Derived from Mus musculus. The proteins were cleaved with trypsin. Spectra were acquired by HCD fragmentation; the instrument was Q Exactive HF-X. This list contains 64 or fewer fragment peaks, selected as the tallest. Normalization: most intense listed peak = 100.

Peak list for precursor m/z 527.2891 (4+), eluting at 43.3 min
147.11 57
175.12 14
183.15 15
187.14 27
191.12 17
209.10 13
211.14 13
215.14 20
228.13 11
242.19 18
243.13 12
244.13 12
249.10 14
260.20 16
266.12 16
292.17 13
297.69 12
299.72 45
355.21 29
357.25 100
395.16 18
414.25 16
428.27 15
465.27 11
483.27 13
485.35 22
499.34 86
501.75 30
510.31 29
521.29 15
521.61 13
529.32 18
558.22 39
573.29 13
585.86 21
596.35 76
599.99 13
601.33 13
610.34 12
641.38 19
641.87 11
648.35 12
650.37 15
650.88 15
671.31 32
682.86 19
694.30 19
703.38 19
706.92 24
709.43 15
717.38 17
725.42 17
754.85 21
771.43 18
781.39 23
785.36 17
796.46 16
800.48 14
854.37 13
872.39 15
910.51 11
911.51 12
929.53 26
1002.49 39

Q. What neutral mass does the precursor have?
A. (m/z − 1.00728) × 4 = 2105.127 Da.

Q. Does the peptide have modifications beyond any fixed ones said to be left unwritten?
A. The answer is no.

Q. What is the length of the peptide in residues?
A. 18 residues long.

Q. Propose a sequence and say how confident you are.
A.
* YKDGTELELKESDIKPLK (confidence 99%)

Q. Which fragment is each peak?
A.
357.25: y3
147.11: y1
299.72: y5^2
929.53: y8
706.92: y12^2
485.35: y4
585.86: y10^2
754.85: b13^2
641.38: y11-H2O^2
694.30: b6
242.19: y2-H2O
771.43: y13^2
529.32: y9^2
260.20: y2
650.88: y11^2+i
650.37: y11^2
800.48: y7
292.17: b2
648.35: y17^3
911.51: y8-H2O
641.87: y11-NH3^2
465.27: y8^2
Likely interfering peptide: HQEYLNSILQHAK [z=3] - b2 266.12, y3 355.21, b3 395.16, y4 483.27, y5 596.35, b5 671.31, y6 709.43, b6 785.36, b7 872.39, y8 910.51